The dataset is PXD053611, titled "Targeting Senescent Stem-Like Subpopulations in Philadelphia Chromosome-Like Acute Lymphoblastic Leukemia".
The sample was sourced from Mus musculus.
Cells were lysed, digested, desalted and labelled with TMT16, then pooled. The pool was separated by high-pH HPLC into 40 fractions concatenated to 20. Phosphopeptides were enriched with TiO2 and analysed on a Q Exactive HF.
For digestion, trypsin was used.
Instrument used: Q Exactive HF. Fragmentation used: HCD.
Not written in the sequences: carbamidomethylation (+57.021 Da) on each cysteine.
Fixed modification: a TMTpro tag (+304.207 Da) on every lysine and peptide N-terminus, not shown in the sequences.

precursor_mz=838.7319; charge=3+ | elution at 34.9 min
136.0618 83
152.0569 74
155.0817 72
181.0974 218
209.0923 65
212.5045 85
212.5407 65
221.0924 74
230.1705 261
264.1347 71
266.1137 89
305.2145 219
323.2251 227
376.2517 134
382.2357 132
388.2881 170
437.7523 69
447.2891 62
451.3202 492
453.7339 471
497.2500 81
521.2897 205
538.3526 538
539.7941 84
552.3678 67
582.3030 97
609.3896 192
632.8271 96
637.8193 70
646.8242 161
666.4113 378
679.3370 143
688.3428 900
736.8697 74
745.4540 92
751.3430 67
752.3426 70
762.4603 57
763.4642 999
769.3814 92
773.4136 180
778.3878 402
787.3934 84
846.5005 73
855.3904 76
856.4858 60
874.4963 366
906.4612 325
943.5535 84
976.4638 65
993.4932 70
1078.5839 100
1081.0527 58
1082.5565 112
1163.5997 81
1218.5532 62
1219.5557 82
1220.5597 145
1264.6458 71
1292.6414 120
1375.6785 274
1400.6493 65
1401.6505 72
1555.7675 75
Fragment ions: 451.32 y1 +K, 538.35 y2 +S, 609.39 y3 +A, 666.41 y4 +G, 763.46 y5 +P, 382.24 y5^2+, 521.29 b2 +TD, 906.46 b6, 453.73 b6^2+, 993.49 b7 +S, 497.25 b7^2+, 1163.60 b9 +IG, 582.30 b9^2+, 1292.64 b10 +E, 646.82 b10^2+, 745.45 y5-H2O, 846.50 y6-H3PO4, 943.55 y7-H3PO4, 752.34 y11-H2O^2+, 976.46 b7-NH3, 637.82 b10-H2O^2+, 1375.68 b11-H3PO4, 688.34 b11-H3PO4^2+, 736.87 b12-H3PO4^2+, 1264.65 a10, 155.08 PG internal, 305.21 whole tag
Peptide: TDRGGDSIGET[+79.9663]PT[+79.9663]PGASK
Match confidence: almost certain
Calculated mass: 2513.1697 Da
Error: +1.6 ppm
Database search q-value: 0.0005
Protein match: Splicing factor 3B subunit 1 (Sf3b1, Q99NB9)
Protein positions: 316-333
Organism: Mus musculus
Stretches of unproven order: T1-D2, R3-D6, I8-G9, T11-T13